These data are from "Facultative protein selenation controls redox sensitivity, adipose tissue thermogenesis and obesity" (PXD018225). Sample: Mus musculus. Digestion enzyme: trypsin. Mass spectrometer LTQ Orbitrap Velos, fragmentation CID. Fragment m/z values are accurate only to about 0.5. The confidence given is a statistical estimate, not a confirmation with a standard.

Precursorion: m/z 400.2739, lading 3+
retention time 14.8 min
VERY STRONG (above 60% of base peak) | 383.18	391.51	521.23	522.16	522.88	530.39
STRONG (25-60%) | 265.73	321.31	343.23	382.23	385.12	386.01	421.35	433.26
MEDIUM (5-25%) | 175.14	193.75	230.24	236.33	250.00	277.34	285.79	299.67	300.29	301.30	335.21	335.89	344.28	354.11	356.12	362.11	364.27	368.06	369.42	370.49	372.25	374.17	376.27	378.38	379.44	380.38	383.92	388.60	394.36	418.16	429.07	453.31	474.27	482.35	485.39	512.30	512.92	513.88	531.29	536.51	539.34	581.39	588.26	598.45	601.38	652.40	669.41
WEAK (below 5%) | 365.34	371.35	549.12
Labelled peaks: 376.27 -> y1 +K[+229.1629]; 433.26 -> y2 +G; 530.39 -> y3 +P; 265.73 -> y3 2+; 601.38 -> y4 +A; 301.30 -> y4 2+; 193.75 -> b1 2+ +[+229.1629]-R; 598.45 -> b3 +IV; 299.67 -> b3 2+; 669.41 -> b4 +A; 335.21 -> b4 2+; 383.92 -> b5 2+ +P; 512.30 -> y3-H2O; 482.35 -> b2-NH3; 581.39 -> b3-NH3; 394.36 -> prec-H2O 3+; 531.29 -> y3 13C
Proposed sequence: [+229.1629]-RIVAPGK[+229.1629]
Estimated confidence: high
Modified residues: a TMT 6/10/11-plex tag on the N-terminus and a TMT 6/10/11-plex tag on K7 | Molecular formula: C49[13C]8H101N13[15N]2O12 | Theoretical neutral mass: 1197.7963 Da | Precursor error: +3.0 ppm | Intensity explained: 27% | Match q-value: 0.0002 | Precursor neutral mass: 1197.800 Da | Order not fixed by the main ion series: I2-V3